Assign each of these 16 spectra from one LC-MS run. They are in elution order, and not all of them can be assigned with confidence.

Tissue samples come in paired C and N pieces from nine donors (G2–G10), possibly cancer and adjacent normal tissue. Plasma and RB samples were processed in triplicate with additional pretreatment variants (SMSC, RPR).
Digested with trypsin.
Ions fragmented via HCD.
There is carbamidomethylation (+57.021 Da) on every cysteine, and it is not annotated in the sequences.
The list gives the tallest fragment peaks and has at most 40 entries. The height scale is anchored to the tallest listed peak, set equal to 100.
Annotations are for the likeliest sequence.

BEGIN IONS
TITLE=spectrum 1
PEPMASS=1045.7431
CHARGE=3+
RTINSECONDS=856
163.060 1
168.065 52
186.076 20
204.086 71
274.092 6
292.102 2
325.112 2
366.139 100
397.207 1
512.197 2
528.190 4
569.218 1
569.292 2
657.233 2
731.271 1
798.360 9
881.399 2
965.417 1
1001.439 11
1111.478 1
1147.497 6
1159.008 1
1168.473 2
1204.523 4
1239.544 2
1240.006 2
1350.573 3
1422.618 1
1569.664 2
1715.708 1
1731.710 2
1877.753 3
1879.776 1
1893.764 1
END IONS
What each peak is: y3 = 397.207, y5 = 569.292, oxonium HexNAc-2H2O = 168.065, oxonium HexNAc-H2O = 186.076, oxonium HexNAc = 204.086, oxonium HexHexNAc = 366.139, oxonium HexHexNAcFuc = 512.197, oxonium Hex2HexNAc = 528.190, Y0 = 798.360, Y1 = 1001.439, Y1+Fuc = 1147.497, Y2 = 1204.523, Y2+Fuc = 1350.573
Candidate: NDTASYK carrying about 2337 Da of N-glycan of unsettled composition [0.90]

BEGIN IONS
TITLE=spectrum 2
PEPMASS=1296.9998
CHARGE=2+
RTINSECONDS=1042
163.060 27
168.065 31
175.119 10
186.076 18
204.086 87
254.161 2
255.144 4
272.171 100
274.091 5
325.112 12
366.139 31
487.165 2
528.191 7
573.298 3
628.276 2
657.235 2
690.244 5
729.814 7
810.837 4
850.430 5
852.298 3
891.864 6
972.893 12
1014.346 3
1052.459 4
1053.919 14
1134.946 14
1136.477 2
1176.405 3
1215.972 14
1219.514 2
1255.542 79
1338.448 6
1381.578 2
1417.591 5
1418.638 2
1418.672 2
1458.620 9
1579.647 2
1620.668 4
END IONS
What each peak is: y1 = 175.119, y2 = 272.171, y5 = 573.298, y2-18 = 254.161, y2-17 = 255.144, oxonium HexNAc-2H2O = 168.065, oxonium HexNAc-H2O = 186.076, oxonium HexNAc = 204.086, oxonium HexHexNAc = 366.139, oxonium Hex2HexNAc = 528.191, Y1(2+) = 628.276, Y2(2+) = 729.814, Y3(2+) = 810.837, Y4(2+) = 891.864, Y5(2+) = 972.893, Y0 = 1052.459, Y1 = 1255.542, Y2 = 1458.620, Y3 = 1620.668
Candidate: SYNDSVDPR carrying about 1541 Da of N-glycan of unsettled composition [0.90]

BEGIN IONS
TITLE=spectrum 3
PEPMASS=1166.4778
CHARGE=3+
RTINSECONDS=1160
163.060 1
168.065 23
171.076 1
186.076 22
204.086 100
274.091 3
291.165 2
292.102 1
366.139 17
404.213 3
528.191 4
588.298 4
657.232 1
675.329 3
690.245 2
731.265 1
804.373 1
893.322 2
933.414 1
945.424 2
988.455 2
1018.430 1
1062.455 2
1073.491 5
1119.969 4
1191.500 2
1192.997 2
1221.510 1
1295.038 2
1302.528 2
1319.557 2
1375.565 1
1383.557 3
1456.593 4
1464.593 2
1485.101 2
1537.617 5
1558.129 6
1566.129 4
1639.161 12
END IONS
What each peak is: y3 = 291.165, y6 = 588.298, y7 = 675.329, y8 = 804.373, y9 = 933.414, y10 = 1062.455, y11 = 1191.500, y12 = 1319.557, y12-17 = 1302.528, oxonium HexNAc-2H2O = 168.065, oxonium HexNAc-H2O = 186.076, oxonium HexNAc = 204.086, oxonium HexHexNAc = 366.139, oxonium Hex2HexNAc = 528.191, Y0(2+) = 1018.430, Y1(2+) = 1119.969, Y2(2+) = 1221.510, Y4(2+) = 1383.557, Y5(2+) = 1464.593
Candidate: ENGTDTVQEEEESPAEGSK plus an N-glycan near 1461 Da; its composition is open, taking the precursor as the M+1 isotope peak [0.90]

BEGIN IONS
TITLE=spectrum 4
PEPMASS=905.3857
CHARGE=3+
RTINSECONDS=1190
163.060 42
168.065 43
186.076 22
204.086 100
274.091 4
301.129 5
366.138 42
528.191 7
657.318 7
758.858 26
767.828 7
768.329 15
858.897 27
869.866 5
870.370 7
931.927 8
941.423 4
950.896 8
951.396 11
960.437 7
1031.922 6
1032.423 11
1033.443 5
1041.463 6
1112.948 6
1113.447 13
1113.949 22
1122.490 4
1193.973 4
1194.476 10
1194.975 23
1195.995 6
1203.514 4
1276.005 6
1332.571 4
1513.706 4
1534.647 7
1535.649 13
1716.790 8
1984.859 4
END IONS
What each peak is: -
Candidate: unassigned

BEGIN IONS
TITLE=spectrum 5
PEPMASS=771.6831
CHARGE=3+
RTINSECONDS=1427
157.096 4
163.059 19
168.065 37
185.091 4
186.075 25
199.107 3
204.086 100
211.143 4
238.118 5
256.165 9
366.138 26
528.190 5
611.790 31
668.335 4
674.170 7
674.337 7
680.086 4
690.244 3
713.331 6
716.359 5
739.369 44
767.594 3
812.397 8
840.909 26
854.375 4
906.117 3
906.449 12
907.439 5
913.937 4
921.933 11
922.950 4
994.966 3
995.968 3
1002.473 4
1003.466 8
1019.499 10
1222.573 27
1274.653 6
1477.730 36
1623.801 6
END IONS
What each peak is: -
Candidate: none found

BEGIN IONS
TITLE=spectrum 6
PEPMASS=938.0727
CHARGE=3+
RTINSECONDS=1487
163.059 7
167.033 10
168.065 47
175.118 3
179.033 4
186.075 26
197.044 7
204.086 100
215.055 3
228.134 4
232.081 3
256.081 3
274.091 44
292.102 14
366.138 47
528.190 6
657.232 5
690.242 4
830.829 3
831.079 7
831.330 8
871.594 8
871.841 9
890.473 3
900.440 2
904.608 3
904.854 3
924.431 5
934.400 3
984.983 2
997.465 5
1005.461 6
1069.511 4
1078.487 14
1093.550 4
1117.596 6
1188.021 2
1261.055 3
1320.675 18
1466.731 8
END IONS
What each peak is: -
Candidate: not identified

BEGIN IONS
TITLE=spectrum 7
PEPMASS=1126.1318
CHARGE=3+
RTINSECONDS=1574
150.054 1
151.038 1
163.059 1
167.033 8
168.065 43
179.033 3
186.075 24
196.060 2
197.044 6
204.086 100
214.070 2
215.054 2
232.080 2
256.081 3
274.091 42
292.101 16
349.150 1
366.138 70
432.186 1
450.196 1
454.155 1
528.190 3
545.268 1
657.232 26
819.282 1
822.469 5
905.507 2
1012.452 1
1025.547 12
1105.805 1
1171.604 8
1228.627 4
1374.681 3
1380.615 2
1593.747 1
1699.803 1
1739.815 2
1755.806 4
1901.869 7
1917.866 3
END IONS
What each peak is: b3 = 349.150, b4 = 450.196, b4-18 = 432.186, b5-18 = 545.268, oxonium HexNAc-2H2O = 168.065, oxonium HexNAc-H2O = 186.075, oxonium HexNAc = 204.086, oxonium NeuAc-H2O = 274.091, oxonium NeuAc = 292.101, oxonium HexHexNAc = 366.138, oxonium Hex2HexNAc = 528.190, oxonium HexHexNAcNeuAc = 657.232, Y0 = 822.469, Y1 = 1025.547, Y1+Fuc = 1171.604, Y2 = 1228.627, Y2+Fuc = 1374.681
Candidate: AN[+2553.9097]YTILK [0.90]

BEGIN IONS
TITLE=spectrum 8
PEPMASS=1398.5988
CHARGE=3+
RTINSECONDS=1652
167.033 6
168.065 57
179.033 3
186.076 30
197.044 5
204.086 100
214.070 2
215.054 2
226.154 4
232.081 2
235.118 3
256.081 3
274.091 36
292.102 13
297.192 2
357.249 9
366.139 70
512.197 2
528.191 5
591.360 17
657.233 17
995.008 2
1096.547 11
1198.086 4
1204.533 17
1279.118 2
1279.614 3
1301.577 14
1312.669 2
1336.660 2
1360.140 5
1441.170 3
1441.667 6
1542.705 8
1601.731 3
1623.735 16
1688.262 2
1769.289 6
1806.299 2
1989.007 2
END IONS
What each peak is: -
Candidate: unknown

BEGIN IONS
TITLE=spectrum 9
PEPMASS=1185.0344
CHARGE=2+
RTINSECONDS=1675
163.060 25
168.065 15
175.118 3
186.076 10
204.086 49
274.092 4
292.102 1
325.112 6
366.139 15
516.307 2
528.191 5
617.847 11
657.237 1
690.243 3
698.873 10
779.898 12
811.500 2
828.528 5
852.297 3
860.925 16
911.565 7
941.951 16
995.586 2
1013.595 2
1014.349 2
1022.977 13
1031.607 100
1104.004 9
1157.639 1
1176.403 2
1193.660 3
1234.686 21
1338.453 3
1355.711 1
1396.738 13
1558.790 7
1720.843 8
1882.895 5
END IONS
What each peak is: -
Candidate: none found

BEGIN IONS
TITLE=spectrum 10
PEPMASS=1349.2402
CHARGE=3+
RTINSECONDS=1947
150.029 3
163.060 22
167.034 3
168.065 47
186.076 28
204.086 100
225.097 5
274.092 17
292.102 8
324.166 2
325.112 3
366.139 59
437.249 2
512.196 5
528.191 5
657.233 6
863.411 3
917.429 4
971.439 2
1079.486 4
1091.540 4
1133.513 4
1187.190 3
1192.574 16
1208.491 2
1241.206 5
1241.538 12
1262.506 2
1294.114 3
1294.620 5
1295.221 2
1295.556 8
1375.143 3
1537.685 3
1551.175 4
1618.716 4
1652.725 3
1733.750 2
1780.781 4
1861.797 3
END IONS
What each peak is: -
Candidate: no confident match

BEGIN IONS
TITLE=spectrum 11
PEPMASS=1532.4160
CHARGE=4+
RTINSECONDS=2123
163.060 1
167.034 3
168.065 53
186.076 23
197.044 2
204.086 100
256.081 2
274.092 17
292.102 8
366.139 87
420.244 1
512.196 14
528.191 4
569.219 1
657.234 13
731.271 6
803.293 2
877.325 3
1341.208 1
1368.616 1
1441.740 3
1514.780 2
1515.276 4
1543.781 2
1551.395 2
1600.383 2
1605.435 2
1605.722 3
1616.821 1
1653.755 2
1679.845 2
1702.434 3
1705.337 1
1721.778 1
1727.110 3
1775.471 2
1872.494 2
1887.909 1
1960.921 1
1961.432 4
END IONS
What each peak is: -
Candidate: not identified

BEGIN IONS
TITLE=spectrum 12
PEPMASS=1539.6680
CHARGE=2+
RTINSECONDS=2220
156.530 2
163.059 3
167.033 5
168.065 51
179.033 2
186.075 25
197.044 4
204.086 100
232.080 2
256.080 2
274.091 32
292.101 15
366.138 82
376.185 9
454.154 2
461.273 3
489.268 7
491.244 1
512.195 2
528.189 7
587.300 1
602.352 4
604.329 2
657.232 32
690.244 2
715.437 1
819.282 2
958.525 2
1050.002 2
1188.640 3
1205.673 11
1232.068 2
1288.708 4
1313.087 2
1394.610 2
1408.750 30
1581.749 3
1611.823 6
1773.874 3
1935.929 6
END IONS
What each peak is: y4 = 491.244, y5 = 604.329, b3 = 376.185, b4 = 489.268, b5 = 602.352, b6 = 715.437, b8 = 958.525, y5-17 = 587.300, a4 = 461.273, oxonium HexNAc-2H2O = 168.065, oxonium HexNAc-H2O = 186.075, oxonium HexNAc = 204.086, oxonium NeuAc-H2O = 274.091, oxonium NeuAc = 292.101, oxonium HexHexNAc = 366.138, oxonium Hex2HexNAc = 528.189, oxonium HexHexNAcNeuAc = 657.232, Y0 = 1205.673, Y1 = 1408.750, Y2 = 1611.823, Y3 = 1773.874, Y4 = 1935.929
Candidate: LDFIILNETK with an N-glycan of about 1873 Da, composition not settled [0.90]

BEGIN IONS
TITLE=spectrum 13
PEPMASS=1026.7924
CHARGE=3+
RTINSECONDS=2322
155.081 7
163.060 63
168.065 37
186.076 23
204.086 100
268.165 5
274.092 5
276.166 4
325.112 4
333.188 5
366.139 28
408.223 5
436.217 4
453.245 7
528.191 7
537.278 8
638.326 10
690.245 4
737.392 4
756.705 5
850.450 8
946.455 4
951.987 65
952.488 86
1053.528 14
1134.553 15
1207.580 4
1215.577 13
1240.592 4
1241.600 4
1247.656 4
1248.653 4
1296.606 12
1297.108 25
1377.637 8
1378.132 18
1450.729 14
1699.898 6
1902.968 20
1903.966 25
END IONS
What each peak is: y3 = 333.188, y5 = 537.278, y6 = 638.326, y7 = 737.392, y11 = 1247.656, b2 = 155.081, b3 = 268.165, b5 = 453.245, b5-17 = 436.217, oxonium HexNAc-2H2O = 168.065, oxonium HexNAc-H2O = 186.076, oxonium HexNAc = 204.086, oxonium HexHexNAc = 366.139, oxonium Hex2HexNAc = 528.191, Y3(3+) = 756.705, Y0(2+) = 850.450, Y1(2+) = 951.987, Y2(2+) = 1053.528, Y3(2+) = 1134.553, Y4(2+) = 1215.577, Y5(2+) = 1296.606, Y0 = 1699.898, Y1 = 1902.968, Y1(2+)+i = 952.488, y11+i = 1248.653, Y5(2+)+i = 1297.108, Y1+i = 1903.966
Candidate: GPLANPIWNVTGFTGR carrying about 1378 Da of N-glycan of unsettled composition [0.90]

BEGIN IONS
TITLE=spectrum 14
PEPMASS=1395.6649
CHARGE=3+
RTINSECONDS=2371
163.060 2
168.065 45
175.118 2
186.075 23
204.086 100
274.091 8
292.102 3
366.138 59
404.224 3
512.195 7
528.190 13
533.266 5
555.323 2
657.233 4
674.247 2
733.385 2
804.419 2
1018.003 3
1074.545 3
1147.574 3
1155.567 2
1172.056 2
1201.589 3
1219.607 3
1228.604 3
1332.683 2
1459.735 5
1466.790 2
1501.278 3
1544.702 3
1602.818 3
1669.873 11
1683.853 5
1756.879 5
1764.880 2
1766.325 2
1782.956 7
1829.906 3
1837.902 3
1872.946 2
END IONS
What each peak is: -
Candidate: unidentified

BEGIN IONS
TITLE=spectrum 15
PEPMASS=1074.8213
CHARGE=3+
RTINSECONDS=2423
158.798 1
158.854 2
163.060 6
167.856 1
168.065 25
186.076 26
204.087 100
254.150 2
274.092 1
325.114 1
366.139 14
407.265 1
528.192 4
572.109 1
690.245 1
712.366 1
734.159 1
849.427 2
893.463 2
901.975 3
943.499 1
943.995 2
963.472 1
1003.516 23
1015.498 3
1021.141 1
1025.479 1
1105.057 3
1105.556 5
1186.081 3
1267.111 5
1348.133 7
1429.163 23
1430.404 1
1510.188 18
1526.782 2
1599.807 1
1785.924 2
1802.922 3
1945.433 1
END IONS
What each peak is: y3 = 407.265, y6 = 712.366, y7 = 849.427, y8 = 963.472, b3-18 = 254.150, oxonium HexNAc-2H2O = 168.065, oxonium HexNAc-H2O = 186.076, oxonium HexNAc = 204.087, oxonium HexHexNAc = 366.139, oxonium Hex2HexNAc = 528.192, Y0(2+) = 901.975, Y1(2+) = 1003.516, Y2(2+) = 1105.057, Y3(2+) = 1186.081, Y4(2+) = 1267.111, Y5(2+) = 1348.133, Y0 = 1802.922, Y2(2+)+i = 1105.556
Candidate: LSALDNLLN[+1419.5022]HSSMFLK [0.90]

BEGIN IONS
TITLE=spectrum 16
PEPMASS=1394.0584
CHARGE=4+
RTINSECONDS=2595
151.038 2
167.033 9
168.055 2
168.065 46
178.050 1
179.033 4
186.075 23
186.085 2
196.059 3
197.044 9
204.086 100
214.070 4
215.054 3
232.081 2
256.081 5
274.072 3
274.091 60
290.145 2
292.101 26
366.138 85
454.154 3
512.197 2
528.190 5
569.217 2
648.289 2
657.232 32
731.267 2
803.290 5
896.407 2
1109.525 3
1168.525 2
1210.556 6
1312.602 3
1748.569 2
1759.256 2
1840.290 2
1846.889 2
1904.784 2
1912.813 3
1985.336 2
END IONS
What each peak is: -
Candidate: no confident match